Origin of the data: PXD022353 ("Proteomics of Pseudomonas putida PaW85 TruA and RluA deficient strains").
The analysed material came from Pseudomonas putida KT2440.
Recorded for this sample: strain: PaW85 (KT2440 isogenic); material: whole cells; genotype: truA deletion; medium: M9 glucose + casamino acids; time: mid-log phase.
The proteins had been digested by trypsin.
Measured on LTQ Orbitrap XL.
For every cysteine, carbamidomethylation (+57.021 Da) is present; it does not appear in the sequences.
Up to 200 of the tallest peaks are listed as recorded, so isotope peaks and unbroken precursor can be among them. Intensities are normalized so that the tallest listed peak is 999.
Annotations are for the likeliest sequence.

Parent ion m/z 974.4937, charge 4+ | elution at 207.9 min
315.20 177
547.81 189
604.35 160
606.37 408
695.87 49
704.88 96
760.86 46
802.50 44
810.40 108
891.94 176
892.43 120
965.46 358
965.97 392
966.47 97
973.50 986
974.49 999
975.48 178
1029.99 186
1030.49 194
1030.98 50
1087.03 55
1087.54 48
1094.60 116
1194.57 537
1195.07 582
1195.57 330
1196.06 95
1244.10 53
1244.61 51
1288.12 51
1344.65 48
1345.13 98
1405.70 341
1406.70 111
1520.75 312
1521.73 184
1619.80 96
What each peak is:
m/z 1405.70: y13
m/z 1520.75: y14 +D
m/z 760.86: y14²⁺
m/z 1619.80: y15 +V
m/z 810.40: y15²⁺
m/z 891.94: y16²⁺ +Y
m/z 965.46: y17²⁺ +F
m/z 1029.99: y18²⁺ +E
m/z 1194.57: y21²⁺ +SEL
m/z 1244.10: y22²⁺ +V
m/z 1344.65: y24²⁺ +NS
m/z 606.37: b6
m/z 802.50: b8 +PV
m/z 1094.60: b10 +YE
m/z 547.81: b10²⁺
m/z 604.35: b11²⁺ +L
m/z 704.88: b13²⁺ +NS
m/z 695.87: b13-H2O²⁺
m/z 974.49: prec⁴⁺
m/z 892.43: y16²⁺ 13C
m/z 965.97: y17²⁺ 13C
m/z 966.47: y17²⁺ 13C2
m/z 1030.49: y18²⁺ 13C
m/z 1030.98: y18²⁺ 13C2
m/z 1195.07: y21²⁺ 13C
m/z 1195.57: y21²⁺ 13C2
m/z 1196.06: y21²⁺ 13C3
m/z 1244.61: y22²⁺ 13C
m/z 1406.70: y13 13C
ID: LKGHGIPVYELNSVSELEFYVDGADESDAHLHLIK
ID confidence: probable
Modified residues: none
Elemental formula: C176H268N44O56
Calculated mass: 3893.9476 Da
Error: -0.5 ppm
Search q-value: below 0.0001
Source protein: Ribose-5-phosphate isomerase A (rpiA, Q88CN0)
Position in protein: 64-98
Organism: Pseudomonas putida